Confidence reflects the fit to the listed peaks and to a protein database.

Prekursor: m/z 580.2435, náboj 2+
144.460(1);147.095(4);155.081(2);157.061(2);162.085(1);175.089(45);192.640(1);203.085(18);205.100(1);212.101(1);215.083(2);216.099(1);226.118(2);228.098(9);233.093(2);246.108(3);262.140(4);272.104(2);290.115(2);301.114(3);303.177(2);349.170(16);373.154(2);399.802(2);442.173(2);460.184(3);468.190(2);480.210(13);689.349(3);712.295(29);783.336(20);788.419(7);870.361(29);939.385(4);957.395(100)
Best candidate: AMSSAMTMSDK
Est. probability: 99%
Other contenders: n/a
Mods: none; Molecular formula: C44H78N12O18S3; Error: +0.5 ppm; Backbone bonds with an ion: 7 of 10; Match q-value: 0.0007; Stretches of unproven order: A1-M2, M6-T7, D10-K11
Peak assignments:
- y2, 262.140
- y3, 349.170
- y4, 480.210
- y6, 712.295
- y7, 783.336
- y8, 870.361
- y9, 957.395
- b2, 203.085
- b3, 290.115
- y9-H2O, 939.385
- b3-H2O, 272.104
- a2, 175.089
- int. MT-CO, 205.100
- int. MT-H2O, 215.083
- int. SSA-H2O, 228.098
- int. MT, 233.093
- int. SSA, 246.108

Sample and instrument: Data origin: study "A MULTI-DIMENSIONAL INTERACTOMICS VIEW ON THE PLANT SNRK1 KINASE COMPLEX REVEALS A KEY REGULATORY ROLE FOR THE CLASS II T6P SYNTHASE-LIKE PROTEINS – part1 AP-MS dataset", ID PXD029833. Sampled organism(s): Arabidopsis thaliana. Digestion was done with trypsin.